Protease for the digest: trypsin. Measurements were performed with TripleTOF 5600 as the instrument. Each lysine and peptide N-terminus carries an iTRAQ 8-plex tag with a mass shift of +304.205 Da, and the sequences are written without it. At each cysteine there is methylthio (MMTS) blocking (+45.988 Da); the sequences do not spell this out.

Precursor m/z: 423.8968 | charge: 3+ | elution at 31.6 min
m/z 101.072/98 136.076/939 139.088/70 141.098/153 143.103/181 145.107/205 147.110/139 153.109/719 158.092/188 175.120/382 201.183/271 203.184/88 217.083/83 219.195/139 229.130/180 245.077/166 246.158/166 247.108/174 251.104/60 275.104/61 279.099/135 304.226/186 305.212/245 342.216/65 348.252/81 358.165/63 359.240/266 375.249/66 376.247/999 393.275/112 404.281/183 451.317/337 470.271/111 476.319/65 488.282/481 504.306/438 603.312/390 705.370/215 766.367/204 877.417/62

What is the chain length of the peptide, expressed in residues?
Peptide length = 8 residues.

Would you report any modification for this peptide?
No, there is none to report.

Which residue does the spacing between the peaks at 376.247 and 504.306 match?
The observed gap, 128.059, agrees with the residue mass of glutamine (Q), 128.059.

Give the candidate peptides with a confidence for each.
AQYDELAR
Probability: 0.99
Competing matches: none

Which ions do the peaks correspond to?
175.120 y1, 246.158 y2, 359.240 y3, 488.282 y4, 603.312 y5, 766.367 y6, 376.247 b1, 504.306 b2, 158.092 y1-NH3, 229.130 y2-NH3, 342.216 y3-NH3, 470.271 y4-H2O, 877.417 y7-NH3, 348.252 a1, 476.319 a2, 217.083 int(DE-CO), 245.077 int(DE), 251.104 int(YD-CO), 279.099 int(YD), 101.072 Q immonium, 136.076 Y immonium, 305.212 intact tag

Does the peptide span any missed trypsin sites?
No.

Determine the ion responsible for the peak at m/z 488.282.
At m/z 488.282 the ion is y4, which denotes the last 4 residues (ELAR), charge 1+.

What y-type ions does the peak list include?
y1, y2, y3, y4, y5 and y6.